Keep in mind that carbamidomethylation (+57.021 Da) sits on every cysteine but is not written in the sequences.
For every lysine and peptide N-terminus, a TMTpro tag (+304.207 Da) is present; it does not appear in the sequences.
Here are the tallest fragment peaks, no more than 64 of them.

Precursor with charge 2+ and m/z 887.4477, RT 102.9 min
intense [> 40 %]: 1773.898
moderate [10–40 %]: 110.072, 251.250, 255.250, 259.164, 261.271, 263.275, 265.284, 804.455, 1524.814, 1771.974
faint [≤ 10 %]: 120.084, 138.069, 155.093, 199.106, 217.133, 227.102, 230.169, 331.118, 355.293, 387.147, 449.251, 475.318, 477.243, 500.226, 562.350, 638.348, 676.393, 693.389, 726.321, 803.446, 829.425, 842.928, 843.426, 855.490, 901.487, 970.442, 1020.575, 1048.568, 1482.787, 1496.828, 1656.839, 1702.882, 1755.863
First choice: GISNQPFPELHCA
Reliability: 0.99
Modifications: only the fixed ones; Chemical formula: C72[13C]7H121N19[15N]2O23S; Precursor error: -1.8 ppm; Matched intensity: 23%; Peptide ends: one end was not made by the enzyme; Residues whose order the peaks leave open: G1-I2, P6-F7, P8-E9
Peaks accounted for: {"110.072": "H immonium", "387.147": "y(3)", "475.318": "b(2)", "477.243": "internal PELH", "500.226": "y(4)", "562.350": "b(3)", "676.393": "b(4)", "726.321": "y(6)", "804.455": "b(5)", "842.928": "b(12)²⁺", "843.426": "b(12)²⁺ M+1", "970.442": "y(8)", "1020.575": "a(7)", "1048.568": "b(7)", "1524.814": "b(11)"}

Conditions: Sample species: Cricetulus griseus. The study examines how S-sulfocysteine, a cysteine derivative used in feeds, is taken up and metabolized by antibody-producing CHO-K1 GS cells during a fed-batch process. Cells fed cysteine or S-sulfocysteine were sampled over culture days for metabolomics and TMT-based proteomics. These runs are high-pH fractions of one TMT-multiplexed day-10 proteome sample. Conditions of this sample: run type: fraction series; strain: CHO-K1 GS; material: cells; extract: tryptic peptides, high pH reversed-phase fraction; fraction: fraction 3. Enzymatic digestion was performed using trypsin. Recorded on timsTOF Pro.